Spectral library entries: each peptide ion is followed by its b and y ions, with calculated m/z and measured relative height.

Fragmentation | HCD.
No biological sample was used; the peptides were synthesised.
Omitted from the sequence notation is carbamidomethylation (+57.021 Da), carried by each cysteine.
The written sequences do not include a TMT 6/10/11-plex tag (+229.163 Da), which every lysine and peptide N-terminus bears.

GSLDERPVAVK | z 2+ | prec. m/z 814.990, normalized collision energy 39
287.192 | 8 [b1]; 374.224 | 11 [b2]; 376.276 | 41 [y1]; 444.243 | 2 [b6++];
449.805 | 27 [y6++]; 475.344 | 14 [y2]; 487.308 | 9 [b3]; 514.327 | 100 [y7++];
546.381 | 19 [y3]; 571.840 | 3 [y8++]; 577.822 | 6 [b9++]; 602.335 | 65 [b4];
628.382 | 2 [y9++]; 645.450 | 3 [y4]; 731.377 | 12 [b5]; 742.502 | 49 [y5];
887.478 | 16 [b6]; 898.604 | 6 [y6]; 1027.646 | 34 [y7]; 1154.637 | 4 [b9];
1253.705 | 3 [b10]

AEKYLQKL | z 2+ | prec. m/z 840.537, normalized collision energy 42
301.207 | 46 [b1]; 430.250 | 66 [b2]; 475.789 | 10 [b4++]; 489.360 | 54 [y2];
532.331 | 13 [b5++]; 596.361 | 9 [b6++]; 617.418 | 51 [y3]; 625.915 | 12 [y6++];
690.437 | 8 [y7++]; 730.502 | 38 [y4]; 774.990 | 9 [b7++]; 787.508 | 100 [b3];
893.566 | 26 [y5]; 950.571 | 76 [b4]; 1063.655 | 48 [b5]; 1191.714 | 46 [b6];
1250.824 | 9 [y6]

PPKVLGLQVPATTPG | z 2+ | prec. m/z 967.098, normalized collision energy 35
173.092 | 20 [y2]; 274.140 | 5 [y3]; 543.277 | 6 [y6]; 582.399 | 17 [b7++];
646.429 | 100 [b8++]; 695.963 | 70 [b9++]; 744.489 | 2 [b10++]; 780.008 | 11 [b11++];
781.534 | 3 [b3]; 830.532 | 5 [b12++]; 880.602 | 5 [b4]; 881.056 | 2 [b13++];
993.686 | 5 [b5]; 1050.708 | 5 [b6]; 1163.792 | 11 [b7]; 1291.850 | 32 [b8];
1390.919 | 23 [b9]; 1559.009 | 1 [b11]; 1660.056 | 1 [b12]

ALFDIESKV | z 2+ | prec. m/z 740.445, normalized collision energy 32
301.207 | 69 [b1]; 414.291 | 64 [b2]; 475.344 | 13 [y2]; 561.360 | 26 [b3];
562.376 | 48 [y3]; 676.387 | 100 [b4]; 681.905 | 57 [b8++]; 691.419 | 64 [y4];
789.471 | 16 [b5]; 804.503 | 65 [y5]; 918.513 | 21 [b6]; 919.530 | 29 [y6];
1005.545 | 5 [b7]; 1066.598 | 27 [y7]; 1179.682 | 20 [y8]

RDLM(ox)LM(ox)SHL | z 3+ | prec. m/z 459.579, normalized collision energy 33
132.102 | 61 [y1]; 193.639 | 5 [b1++]; 251.153 | 77 [b2++]; 269.161 | 64 [y2];
307.695 | 7 [b3++]; 356.193 | 23 [y3]; 381.212 | 32 [b4++]; 386.271 | 5 [b1];
437.755 | 48 [b5++]; 501.298 | 16 [b2]; 503.228 | 14 [y4]; 511.272 | 89 [b6++];
554.788 | 100 [b7++]; 616.312 | 14 [y5]; 623.318 | 30 [b8++]; 874.502 | 5 [b5]

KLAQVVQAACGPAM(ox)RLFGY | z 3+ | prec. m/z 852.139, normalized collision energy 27
182.081 | 10 [y1]; 450.308 | 7 [b4++]; 499.842 | 50 [b5++]; 549.376 | 74 [b6++];
594.270 | 7 [y10++]; 613.405 | 100 [b7++]; 648.924 | 68 [b8++]; 684.442 | 81 [b9++];
764.458 | 36 [b10++]; 792.968 | 22 [b11++]; 877.013 | 10 [b13++]; 970.482 | 10 [y8];
998.676 | 10 [b5]; 1027.503 | 23 [y9]; 1187.534 | 19 [y10]; 1258.571 | 22 [y11];
1329.608 | 17 [y12]; 1457.666 | 10 [y13]

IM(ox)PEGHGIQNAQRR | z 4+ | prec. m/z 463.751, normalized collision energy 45
175.119 | 37 [y1]; 265.662 | 2 [y4++]; 322.683 | 1 [y5++]; 343.254 | 100 [b1];
360.532 | 4 [y9+++]; 386.712 | 4 [y6++]; 443.254 | 8 [y7++]; 455.736 | 1 [b6++];
471.765 | 33 [y8++]; 484.247 | 3 [b7++]; 490.290 | 29 [b2]; 530.316 | 1 [y4];
540.294 | 5 [y9++]; 540.789 | 3 [b8++]; 568.805 | 10 [y10++]; 633.327 | 3 [y11++];
681.853 | 1 [y12++]; 716.385 | 2 [b4]; 772.417 | 2 [y6]; 773.406 | 3 [b5];
942.523 | 2 [y8]

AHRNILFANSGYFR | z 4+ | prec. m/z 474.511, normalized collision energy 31
175.119 | 20 [y1]; 243.129 | 4 [y3++]; 274.503 | 5 [b5+++]; 297.687 | 2 [b3++];
301.207 | 2 [b1]; 312.198 | 4 [b6+++]; 315.156 | 2 [y5++]; 322.187 | 47 [y2];
354.709 | 10 [b4++]; 361.220 | 1 [b7+++]; 384.900 | 2 [b8+++]; 411.251 | 35 [b5++];
451.924 | 1 [b10+++]; 467.793 | 99 [b6++]; 485.251 | 39 [y3]; 541.327 | 100 [b7++];
542.272 | 39 [y4]; 576.846 | 65 [b8++]; 629.304 | 34 [y5]; 633.867 | 56 [b9++];
677.383 | 2 [b10++]; 705.894 | 4 [b11++]; 743.347 | 12 [y6]; 814.384 | 3 [y7];
821.494 | 1 [b5]; 934.578 | 3 [b6]; 1081.647 | 1 [b7]

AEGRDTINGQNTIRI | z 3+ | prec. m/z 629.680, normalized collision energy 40
288.203 | 27 [y2]; 301.207 | 27 [b1]; 322.190 | 27 [b4++]; 379.703 | 77 [b5++];
430.250 | 41 [b2]; 486.769 | 18 [b7++]; 487.271 | 23 [b3]; 502.335 | 23 [y4];
543.791 | 41 [b8++]; 572.301 | 36 [b9++]; 616.378 | 27 [y5]; 622.833 | 23 [y11++];
636.331 | 77 [b10++]; 693.352 | 100 [b11++]; 729.395 | 36 [y13++]; 743.876 | 68 [b12++];
800.418 | 36 [b13++]; 801.458 | 55 [y7]; 915.501 | 68 [y8]